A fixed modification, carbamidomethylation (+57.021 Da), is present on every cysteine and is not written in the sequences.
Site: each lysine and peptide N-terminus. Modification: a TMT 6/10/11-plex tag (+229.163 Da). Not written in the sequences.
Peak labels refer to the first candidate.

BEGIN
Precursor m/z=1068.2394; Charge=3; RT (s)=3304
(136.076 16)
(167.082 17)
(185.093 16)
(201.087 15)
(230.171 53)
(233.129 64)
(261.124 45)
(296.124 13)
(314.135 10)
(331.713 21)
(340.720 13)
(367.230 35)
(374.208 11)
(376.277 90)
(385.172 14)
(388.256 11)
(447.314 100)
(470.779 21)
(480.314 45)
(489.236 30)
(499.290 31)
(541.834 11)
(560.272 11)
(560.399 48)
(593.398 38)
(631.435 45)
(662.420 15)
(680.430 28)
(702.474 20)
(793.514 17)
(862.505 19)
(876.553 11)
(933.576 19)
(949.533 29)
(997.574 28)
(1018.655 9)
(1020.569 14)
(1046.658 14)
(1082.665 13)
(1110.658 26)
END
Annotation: 136.076 imm. Y; 167.082 PS-H2O internal; 185.093 PS internal; 201.087 EA internal; 230.171 intact tag; 233.129 PY-CO internal; 261.124 PY internal; 296.124 PSE-H2O internal; 314.135 PSE internal; 331.713 b4-H2O++; 340.720 b4++; 367.230 b1+; 374.208 IPY internal; 376.277 y1+; 385.172 APSE internal; 388.256 b5-H2O++; 447.314 y2+; 470.779 b6++; 480.314 b2+; 489.236 PYLD internal; 499.290 b7++; 560.272 PYLDA internal; 560.399 y3+; 593.398 b3+; 631.435 y4+; 662.420 b4-H2O+; 680.430 b4+; 702.474 y5+; 793.514 b5+; 862.505 y6+; 876.553 b6-CH4SO+; 933.576 b7-CH4SO+; 949.533 y7+; 997.574 b7+; 1020.569 y8+; 1046.658 b8-CH4SO+; 1082.665 a8+; 1110.658 b8+
Ranked matches:
- HLLSLM[Oxidation]GIPYLDAPSEAEASCAALAK (confident)
Elemental formula: C136[13C]8H234N32[15N]2O43S2; Calculated monoisotopic mass: 3201.6820 Da; Precursor mass error: +4.5 ppm; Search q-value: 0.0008; Protein's organism: Mus musculus; Residues whose order the peaks leave open: P9-E18

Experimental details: The sample originates from Mus musculus. The sample: strain: C57BL/6 background; material: tibialis anterior muscle; health: mixed: healthy and Duchenne muscular dystrophy models; time: 80 weeks of age; multiplexed genotypes: wild type, mdx, mdx52 (3 mice each); fraction: IEF fraction 66. Proteins were cut into peptides with trypsin. Spectra were recorded on Q Exactive using HCD fragmentation.